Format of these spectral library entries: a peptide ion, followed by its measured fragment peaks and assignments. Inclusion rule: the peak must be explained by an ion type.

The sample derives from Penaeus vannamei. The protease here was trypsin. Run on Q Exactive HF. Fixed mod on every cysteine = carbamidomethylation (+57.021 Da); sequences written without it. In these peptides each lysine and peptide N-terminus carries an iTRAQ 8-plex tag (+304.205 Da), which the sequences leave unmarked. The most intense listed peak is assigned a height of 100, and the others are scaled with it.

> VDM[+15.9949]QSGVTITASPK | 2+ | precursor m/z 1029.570
- Masse 305.209 Int. 26.2 cleaved tag
- Masse 376.283 Int. 14.2 a(1)
- Masse 404.277 Int. 59.9 b(1)
- Masse 451.314 Int. 24.5 y(1)
- Masse 519.304 Int. 66.5 b(2)
- Masse 548.367 Int. 100.0 y(2)
- Masse 602.342 Int. 9.5 b(3)-CH4SO
- Masse 635.398 Int. 19.4 y(3)
- Masse 706.440 Int. 10.8 y(4)
- Masse 730.400 Int. 10.3 b(4)-CH4SO
- Masse 807.488 Int. 17.9 y(5)
- Masse 874.451 Int. 8.2 b(6)-CH4SO
- Masse 881.435 Int. 5.9 b(5)
- Masse 973.519 Int. 16.9 b(7)-CH4SO
- Masse 997.568 Int. 41.8 precursor-CH4SO++
- Masse 1021.615 Int. 10.5 y(7)
- Masse 1037.523 Int. 13.6 b(7)
- Masse 1074.570 Int. 10.4 b(8)-CH4SO
- Masse 1138.563 Int. 5.9 b(8)
- Masse 1187.655 Int. 6.8 b(9)-CH4SO
ID confidence: confident

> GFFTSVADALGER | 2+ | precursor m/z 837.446
- Masse 158.092 Int. 10.2 y(1)-NH3
- Masse 175.119 Int. 48.9 y(1)
- Masse 305.209 Int. 17.1 cleaved tag
- Masse 344.156 Int. 9.0 y(3)-NH3
- Masse 362.231 Int. 47.1 b(1)
- Masse 481.303 Int. 22.7 a(2)
- Masse 509.300 Int. 24.7 b(2)
- Masse 545.304 Int. 100.0 y(5)
- Masse 628.379 Int. 11.2 a(3)
- Masse 656.373 Int. 13.5 b(3)
- Masse 731.370 Int. 8.1 y(7)
- Masse 844.449 Int. 10.3 b(5)
- Masse 917.470 Int. 14.3 y(9)
- Masse 1018.513 Int. 18.5 y(10)
- Masse 1129.576 Int. 18.2 b(8)
- Masse 1165.581 Int. 21.7 y(11)
- Masse 1312.648 Int. 13.0 y(12)
- Masse 1313.681 Int. 11.5 b(10)
ID confidence: confident

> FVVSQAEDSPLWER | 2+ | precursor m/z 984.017
- Masse 159.092 Int. 19.9 immonium W
- Masse 175.119 Int. 38.2 y(1)
- Masse 424.282 Int. 21.9 a(1)
- Masse 452.276 Int. 100.0 b(1)
- Masse 523.352 Int. 13.9 a(2)
- Masse 551.346 Int. 54.3 b(2)
- Masse 650.414 Int. 27.2 b(3)
- Masse 700.381 Int. 11.7 y(5)
- Masse 787.410 Int. 74.5 y(6)
- Masse 902.438 Int. 10.0 y(7)
- Masse 1102.519 Int. 10.5 y(9)
- Masse 1180.611 Int. 11.8 b(8)
- Masse 1317.606 Int. 26.5 y(11)
- Masse 1416.677 Int. 25.1 y(12)
- Masse 1515.749 Int. 21.7 y(13)
ID confidence: confident